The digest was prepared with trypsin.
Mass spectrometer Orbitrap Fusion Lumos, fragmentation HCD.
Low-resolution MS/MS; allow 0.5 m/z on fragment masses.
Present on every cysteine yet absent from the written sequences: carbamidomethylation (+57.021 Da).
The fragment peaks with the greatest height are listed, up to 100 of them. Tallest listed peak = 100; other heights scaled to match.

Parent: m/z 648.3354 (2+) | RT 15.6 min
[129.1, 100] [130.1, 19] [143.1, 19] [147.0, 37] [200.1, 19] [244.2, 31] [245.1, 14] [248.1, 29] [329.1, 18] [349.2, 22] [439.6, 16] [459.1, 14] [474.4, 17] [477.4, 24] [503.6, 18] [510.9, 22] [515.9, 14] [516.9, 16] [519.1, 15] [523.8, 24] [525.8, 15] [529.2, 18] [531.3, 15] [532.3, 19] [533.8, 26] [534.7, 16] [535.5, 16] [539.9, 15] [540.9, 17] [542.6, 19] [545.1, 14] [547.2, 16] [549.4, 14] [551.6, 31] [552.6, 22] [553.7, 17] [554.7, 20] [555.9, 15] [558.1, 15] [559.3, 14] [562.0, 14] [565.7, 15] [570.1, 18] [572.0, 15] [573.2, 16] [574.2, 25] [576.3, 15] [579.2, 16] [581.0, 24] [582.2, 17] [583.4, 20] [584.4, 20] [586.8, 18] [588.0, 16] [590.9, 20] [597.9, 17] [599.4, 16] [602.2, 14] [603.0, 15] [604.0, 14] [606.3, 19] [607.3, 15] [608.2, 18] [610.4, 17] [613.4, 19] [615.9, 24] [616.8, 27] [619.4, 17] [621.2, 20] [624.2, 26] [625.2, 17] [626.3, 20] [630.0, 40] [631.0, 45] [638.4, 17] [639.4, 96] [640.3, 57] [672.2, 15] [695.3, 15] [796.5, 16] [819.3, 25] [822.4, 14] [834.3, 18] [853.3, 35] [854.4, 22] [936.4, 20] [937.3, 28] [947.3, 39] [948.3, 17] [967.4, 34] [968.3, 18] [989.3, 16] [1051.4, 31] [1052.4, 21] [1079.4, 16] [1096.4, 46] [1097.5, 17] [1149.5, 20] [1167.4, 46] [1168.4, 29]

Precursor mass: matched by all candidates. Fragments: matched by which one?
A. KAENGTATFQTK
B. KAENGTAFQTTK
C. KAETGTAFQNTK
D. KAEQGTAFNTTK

Option B.

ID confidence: 0.99
Fragment matches: y1 = 147.0 | y2 = 248.1 | y3 = 349.2 | y5 = 624.2 | y6 = 695.3 | y8 = 853.3 | y9 = 967.4 | y10 = 1096.4 | y11 = 1167.4 | b2 = 200.1 | b3 = 329.1 | b7 = 672.2 | b8 = 819.3 | b9 = 947.3 | b11 = 1149.5 | y1-H2O = 129.1 | y4-H2O = 459.1 | y10-NH3 = 1079.4 | precursor-H2O²⁺ = 639.4 | y8 isotope = 854.4 | b9 isotope = 948.3 | y9 isotope = 968.3 | y10 isotope = 1097.5 | y11 isotope = 1168.4